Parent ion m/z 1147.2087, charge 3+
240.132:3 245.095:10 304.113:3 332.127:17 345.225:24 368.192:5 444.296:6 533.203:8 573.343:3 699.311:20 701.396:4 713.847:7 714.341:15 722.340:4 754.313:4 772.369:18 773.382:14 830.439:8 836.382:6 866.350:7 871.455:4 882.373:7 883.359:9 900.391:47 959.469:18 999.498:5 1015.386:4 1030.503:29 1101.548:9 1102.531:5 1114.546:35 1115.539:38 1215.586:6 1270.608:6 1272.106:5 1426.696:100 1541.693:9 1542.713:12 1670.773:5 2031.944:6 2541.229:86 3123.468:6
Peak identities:
1426.70 → y13
900.39 → b9
1114.55 → y20-NH3^2+
1030.50 → y9
345.23 → y3
959.47 → y8
332.13 → internal PM(ox)S
245.10 → internal PM(ox)
1541.69 → y14
883.36 → b9-NH3
1101.55 → y10
830.44 → y7
533.20 → b5
713.85 → y13^2+
882.37 → b9-H2O
1215.59 → y11
444.30 → y4
3123.47 → y29-H2O
1270.61 → y23^2+
368.19 → internal PAAQ
701.40 → y6
754.31 → b8-H2O
573.34 → y5
240.13 → internal PAA
Call: SNPM(ox)SPAAQPPTTIFDVQDPNNAAEEQEVGLR [0.90]
Modifications: oxidation on M4
Molecular formula: C145H227N41O54S
Calculated monoisotopic mass: 3438.5998 Da
Mass error: +1.3 ppm
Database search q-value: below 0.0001
Organism: Sordaria macrospora
Neutral mass: 3438.604 Da

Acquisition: The sample was taken from Sordaria macrospora. Sample details: strain: R19027 (wild type); genotype: wild type; genome: PRJNA391581; material: mycelium; time: 7 days; medium: BMM liquid medium; method: trypsin digestion, pH 8. Protease for the digest: trypsin.